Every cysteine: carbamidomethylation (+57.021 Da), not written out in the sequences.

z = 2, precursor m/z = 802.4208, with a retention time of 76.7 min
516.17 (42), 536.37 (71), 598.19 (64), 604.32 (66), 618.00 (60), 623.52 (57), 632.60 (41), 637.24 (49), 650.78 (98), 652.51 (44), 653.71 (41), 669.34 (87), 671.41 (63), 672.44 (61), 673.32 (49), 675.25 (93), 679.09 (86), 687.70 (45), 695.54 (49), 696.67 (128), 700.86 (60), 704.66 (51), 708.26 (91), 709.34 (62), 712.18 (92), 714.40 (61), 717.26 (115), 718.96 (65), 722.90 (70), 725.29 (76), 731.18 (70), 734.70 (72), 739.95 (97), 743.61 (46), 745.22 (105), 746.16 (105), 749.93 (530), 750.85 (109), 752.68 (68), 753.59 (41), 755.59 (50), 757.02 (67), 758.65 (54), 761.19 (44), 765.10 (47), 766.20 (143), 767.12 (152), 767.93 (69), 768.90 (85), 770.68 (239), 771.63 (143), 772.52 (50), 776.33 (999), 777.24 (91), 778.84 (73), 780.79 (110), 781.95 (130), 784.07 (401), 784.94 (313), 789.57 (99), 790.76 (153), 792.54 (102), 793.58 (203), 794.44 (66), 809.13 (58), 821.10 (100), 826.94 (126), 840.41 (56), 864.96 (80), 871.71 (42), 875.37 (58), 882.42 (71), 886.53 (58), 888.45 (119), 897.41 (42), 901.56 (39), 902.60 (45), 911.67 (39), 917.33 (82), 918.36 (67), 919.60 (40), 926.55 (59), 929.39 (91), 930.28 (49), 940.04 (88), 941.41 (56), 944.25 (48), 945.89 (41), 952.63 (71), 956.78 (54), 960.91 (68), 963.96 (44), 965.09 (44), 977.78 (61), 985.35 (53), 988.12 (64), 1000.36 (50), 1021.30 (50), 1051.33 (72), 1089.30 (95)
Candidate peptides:
* VLCAATAELAQELSK (0.90)
Chemical formula: C68H118N18O24S; Calculated mass: 1602.8287 Da; Precursor mass error: -1.0 ppm; Explained intensity: 7%; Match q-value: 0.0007; Source protein: Inositol-1-monophosphatase (PMACD_LOCUS15988, A0A821Y4M2); Residues: 249-263; Order taken from the database: V1-A7, E8-L9, Q11-K15
Ions assigned: 604.32 y5 | 675.25 y6 | 917.33 y8 | 929.39 b9 | 669.34 b7-H2O | 793.58 prec-H2O^2 | 930.28 b9 13C

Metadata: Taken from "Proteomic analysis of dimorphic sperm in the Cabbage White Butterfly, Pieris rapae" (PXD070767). The analysed material came from Pieris rapae rapae. Experimental condition: health: wild-caught adult male. Protease for the digest: trypsin. Note that the data were acquired on Orbitrap Fusion Lumos with CID fragmentation. Fragment masses are of low resolution, good to about 0.5 m/z.